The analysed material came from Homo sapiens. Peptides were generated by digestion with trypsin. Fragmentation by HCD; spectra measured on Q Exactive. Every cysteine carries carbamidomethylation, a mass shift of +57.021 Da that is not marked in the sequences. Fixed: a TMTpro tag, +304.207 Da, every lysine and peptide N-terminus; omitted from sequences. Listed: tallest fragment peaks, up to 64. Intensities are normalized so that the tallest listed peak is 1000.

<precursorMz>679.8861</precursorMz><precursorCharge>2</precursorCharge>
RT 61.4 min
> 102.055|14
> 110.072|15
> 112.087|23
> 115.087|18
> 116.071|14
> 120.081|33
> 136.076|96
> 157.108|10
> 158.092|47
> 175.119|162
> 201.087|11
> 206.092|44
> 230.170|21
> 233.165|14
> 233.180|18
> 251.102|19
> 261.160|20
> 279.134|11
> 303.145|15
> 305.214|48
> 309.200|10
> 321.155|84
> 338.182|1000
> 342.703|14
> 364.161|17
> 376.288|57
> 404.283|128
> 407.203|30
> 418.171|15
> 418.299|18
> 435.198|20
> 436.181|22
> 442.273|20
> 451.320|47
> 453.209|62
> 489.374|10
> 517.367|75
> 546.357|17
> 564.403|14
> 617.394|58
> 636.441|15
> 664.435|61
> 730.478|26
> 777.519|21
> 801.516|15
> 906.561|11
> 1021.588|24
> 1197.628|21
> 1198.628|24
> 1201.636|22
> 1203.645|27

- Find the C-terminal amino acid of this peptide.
  Arginine, written R.

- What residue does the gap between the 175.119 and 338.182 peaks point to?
  Measured gap 163.063 versus residue mass 163.063: a match to tyrosine (Y).

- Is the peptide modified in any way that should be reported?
  Yes, the following: deamidation on N6.

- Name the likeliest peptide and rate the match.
    VIFLEN[Deamidated]YR, probability 99%

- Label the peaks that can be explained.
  {"imm. E": 102.055, "imm. R-NH3": 112.087, "imm. F": 120.081, "imm. Y": 136.076, "y1-H2O": 157.108, "y1-NH3": 158.092, "y1": 175.119, "internal IF-CO": 233.165, "internal IF": 261.160, "tag ion": 305.214, "y2-NH3": 321.155, "y2": 338.182, "a1": 376.288, "b1": 404.283, "y3-H2O": 435.198, "y3-NH3": 436.181, "y3": 453.209, "a2": 489.374, "b2": 517.367, "a3": 636.441, "b3": 664.435, "b4": 777.519, "b5": 906.561, "b6": 1021.588}

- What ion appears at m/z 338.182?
  The ion at m/z 338.182 is y2, corresponding to the last 2 residues (YR), charge 1+.

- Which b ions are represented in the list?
  b1, b2, b3, b4, b5 and b6.

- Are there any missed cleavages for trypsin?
  No, none.

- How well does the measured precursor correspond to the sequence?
  Theoretical m/z 679.8856; mass error +0.7 ppm.